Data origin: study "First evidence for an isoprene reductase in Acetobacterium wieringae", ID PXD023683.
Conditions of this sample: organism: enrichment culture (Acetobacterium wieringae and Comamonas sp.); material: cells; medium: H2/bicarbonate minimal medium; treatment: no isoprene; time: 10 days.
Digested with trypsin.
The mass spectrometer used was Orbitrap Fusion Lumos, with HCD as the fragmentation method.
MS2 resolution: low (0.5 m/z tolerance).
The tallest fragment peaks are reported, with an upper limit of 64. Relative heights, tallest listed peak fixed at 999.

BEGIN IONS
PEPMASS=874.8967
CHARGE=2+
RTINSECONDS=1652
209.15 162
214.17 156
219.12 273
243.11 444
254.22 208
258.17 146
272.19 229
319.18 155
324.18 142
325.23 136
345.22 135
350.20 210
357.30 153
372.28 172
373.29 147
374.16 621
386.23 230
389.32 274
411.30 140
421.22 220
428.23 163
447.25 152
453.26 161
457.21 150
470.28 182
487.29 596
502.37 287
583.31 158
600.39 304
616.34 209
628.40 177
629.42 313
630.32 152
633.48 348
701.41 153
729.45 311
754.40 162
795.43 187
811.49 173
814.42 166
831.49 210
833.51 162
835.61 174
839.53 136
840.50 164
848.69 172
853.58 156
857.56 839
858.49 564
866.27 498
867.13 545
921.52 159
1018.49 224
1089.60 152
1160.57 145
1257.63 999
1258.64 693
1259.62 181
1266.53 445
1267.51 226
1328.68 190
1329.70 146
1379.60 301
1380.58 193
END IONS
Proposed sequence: AM[+15.9949]MAAPAAGGAVEEAEEK
Certainty: 80%
Competing matches: AMM[+15.9949]AAPAAGGAVEEAEEK (15%)
Same sequence; the site is what is uncertain.
Observed mass: 1747.779 Da
Fragment annotation (top candidate):
1257.63 y(13)+
1258.64 y(13)+ 13C
866.27 prec-H2O++
629.42 y(13)++
219.12 b(2)+
1018.49 y(10)+
421.22 b(4)+
350.20 b(3)+
1328.68 y(14)+
833.51 y(7)+
1089.60 y(11)+
1329.70 y(14)+ 13C
258.17 y(2)-H2O+
1160.57 y(12)+
839.53 y(17)++